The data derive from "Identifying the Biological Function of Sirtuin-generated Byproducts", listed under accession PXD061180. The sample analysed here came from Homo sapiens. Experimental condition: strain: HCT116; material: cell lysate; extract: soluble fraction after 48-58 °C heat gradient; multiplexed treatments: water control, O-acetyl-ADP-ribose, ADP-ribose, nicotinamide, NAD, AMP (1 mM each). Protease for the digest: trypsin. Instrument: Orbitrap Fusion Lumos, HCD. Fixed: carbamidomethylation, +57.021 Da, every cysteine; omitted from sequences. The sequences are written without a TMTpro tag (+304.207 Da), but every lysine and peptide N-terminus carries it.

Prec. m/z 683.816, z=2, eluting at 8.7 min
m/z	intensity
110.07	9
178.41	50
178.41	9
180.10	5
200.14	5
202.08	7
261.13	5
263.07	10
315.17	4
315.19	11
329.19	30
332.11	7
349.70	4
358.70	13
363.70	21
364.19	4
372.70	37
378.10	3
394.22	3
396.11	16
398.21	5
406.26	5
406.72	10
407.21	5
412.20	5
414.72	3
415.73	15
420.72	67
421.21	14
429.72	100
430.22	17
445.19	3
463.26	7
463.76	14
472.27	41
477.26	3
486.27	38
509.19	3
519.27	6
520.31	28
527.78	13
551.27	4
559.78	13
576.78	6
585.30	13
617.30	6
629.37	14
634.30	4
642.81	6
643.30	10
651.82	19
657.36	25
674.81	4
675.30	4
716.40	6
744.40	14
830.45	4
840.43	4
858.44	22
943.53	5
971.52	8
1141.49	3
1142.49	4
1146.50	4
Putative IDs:
#1 TNHSNIM[Oxidation]DD: 99%
Elemental formula: C48[13C]7H88N14[15N]2O22S | Matched intensity: 63% | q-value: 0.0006 | Protein: COP9 signalosome complex subunit 2 (COPS2, P61201) | Residues: 332-340 | Protein's organism: Homo sapiens
Marked peaks: 110.07 [immonium H] | 202.08 [internal-SN] | 261.13 [internal-IM[Oxidation]] | 263.07 [internal-M[Oxidation]D] | 315.17 [internal-SNI] | 332.11 [y3-CH4SO] | 363.70 [b4-H2O^2] | 364.19 [b4-NH3^2] | 372.70 [b4^2] | 378.10 [y3-H2O] | 396.11 [y3] | 406.26 [b1] | 420.72 [b5-H2O^2] | 421.21 [b5-NH3^2] | 429.72 [b5^2] | 445.19 [y4-CH4SO] | 477.26 [b6-H2O^2] | 486.27 [b6^2] | 509.19 [y4] | 520.31 [b2] | 551.27 [b7-NH3^2] | 559.78 [b7^2] | 617.30 [b8^2] | 629.37 [a3] | 651.82 [parent-CH4SO^2] | 657.36 [b3] | 674.81 [parent-H2O^2] | 675.30 [parent-NH3^2] | 716.40 [a4] | 744.40 [b4] | 830.45 [a5] | 840.43 [b5-H2O] | 858.44 [b5] | 943.53 [a6] | 971.52 [b6]